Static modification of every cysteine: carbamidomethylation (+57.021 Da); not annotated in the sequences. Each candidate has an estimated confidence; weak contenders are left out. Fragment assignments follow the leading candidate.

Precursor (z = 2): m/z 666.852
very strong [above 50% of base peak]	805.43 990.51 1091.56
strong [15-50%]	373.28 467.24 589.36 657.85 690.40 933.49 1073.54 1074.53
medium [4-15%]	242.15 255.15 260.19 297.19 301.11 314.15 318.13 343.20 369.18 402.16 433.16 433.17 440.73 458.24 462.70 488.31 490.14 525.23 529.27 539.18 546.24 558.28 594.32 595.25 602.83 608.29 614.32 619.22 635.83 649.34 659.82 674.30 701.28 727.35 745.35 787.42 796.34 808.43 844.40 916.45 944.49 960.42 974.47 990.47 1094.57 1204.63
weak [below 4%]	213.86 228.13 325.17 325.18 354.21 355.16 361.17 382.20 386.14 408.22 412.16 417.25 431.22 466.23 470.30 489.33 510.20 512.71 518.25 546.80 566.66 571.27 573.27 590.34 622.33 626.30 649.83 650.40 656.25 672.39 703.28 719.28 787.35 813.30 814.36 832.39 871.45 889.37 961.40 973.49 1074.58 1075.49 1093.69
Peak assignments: b_3 (242.15), y_2 (260.19), int(GQD) (301.11), b_4-H2O (325.18), b_4 (343.20), y_3 (373.28), b_5-H2O (382.20), int(TGQD) (402.16), int(DTTD) (433.16), y_8-H2O²⁺ (458.24), y_8²⁺ (467.24), y_4-H2O (470.30), y_4 (488.31), y_5 (589.36), y_11-NH3²⁺ (594.32), y_11²⁺ (602.83), y_12-H2O²⁺ (622.33), precursor-H2O²⁺ (657.85), y_6-H2O (672.39), y_6 (690.40), y_7-H2O (787.42), y_7 (805.43), y_8-NH3 (916.45), y_8 (933.49), b_10 (960.42), y_9-NH3 (973.49), y_9 (990.51), y_10-H2O (1073.54), y_10-NH3 (1074.53), y_10 (1091.56), y_11 (1204.63)
Rank 1: AGLTGQDTTDIIK
Estimated confidence: firm
Mods: none | Chemical formula: C56H97N15O22 | Theoretical neutral mass: 1331.6933 Da | Explained intensity: 64% | Bonds covered: 10 of 12 | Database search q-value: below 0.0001 | Protein match: Ribosome-binding factor A (rbfA, B8GWZ3) | Protein's organism: Caulobacter vibrioides | Cleavage: one end was not made by the enzyme | Residues the ladder does not order: A1-G2, I12-K13

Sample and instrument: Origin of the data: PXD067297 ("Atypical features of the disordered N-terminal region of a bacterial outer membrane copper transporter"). The sample is from Caulobacter vibrioides NA1000. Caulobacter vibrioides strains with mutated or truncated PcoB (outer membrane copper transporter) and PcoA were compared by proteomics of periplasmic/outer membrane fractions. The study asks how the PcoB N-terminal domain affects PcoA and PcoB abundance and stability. Conditions of this sample: strain: NA1000; medium: PYE. Enzyme: trypsin. Spectrometer: timsTOF Pro.